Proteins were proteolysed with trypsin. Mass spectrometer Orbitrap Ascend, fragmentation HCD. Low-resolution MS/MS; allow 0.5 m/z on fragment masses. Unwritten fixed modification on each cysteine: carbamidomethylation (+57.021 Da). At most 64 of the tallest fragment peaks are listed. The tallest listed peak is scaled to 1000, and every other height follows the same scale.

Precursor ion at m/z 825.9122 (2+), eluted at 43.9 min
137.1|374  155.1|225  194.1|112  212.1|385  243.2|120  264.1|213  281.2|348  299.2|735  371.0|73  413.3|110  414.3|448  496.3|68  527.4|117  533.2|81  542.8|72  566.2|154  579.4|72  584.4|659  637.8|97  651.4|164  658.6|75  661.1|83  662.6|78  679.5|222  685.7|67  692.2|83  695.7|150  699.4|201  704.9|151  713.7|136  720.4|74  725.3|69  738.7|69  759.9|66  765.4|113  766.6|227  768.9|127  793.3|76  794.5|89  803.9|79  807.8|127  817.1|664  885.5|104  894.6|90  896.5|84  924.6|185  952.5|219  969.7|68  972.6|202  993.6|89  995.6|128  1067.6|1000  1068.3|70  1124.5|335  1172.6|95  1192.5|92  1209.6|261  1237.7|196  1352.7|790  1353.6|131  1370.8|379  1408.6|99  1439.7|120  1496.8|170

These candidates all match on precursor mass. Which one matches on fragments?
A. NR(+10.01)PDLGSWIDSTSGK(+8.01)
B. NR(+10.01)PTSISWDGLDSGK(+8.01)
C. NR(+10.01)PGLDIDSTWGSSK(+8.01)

Select B (NR(+10.01)PTSISWDGLDSGK(+8.01)). Match counts for b and y ions: 12 for A, 26 for B and 8 for C.

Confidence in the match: firm, 99%
Ion assignments: y_1+ 155.1, y_2+ 212.1, y_3+ 299.2, y_4+ 414.3, y_5+ 527.4, y_6+ 584.4, y_7+ 699.4, y_8+ 885.5, y_9+ 972.6, y_11+ 1172.6, y_13+ 1370.8, y_13++ 685.7, y_14++ 768.9, b_2+ 281.2, b_5+ 566.2, b_6+ 679.5, b_7+ 766.6, b_8+ 952.5, b_9+ 1067.6, b_10+ 1124.5, b_11+ 1237.7, b_12+ 1352.7, b_13+ 1439.7, b_13++ 720.4, b_14+ 1496.8, y_1-H2O+ 137.1, y_2-H2O+ 194.1, y_14-H2O++ 759.9, b_2-NH3+ 264.1, b_6-NH3+ 662.6, a_6+ 651.4, a_11+ 1209.6, precursor-H2O++ 817.1, b_12+ M+1 1353.6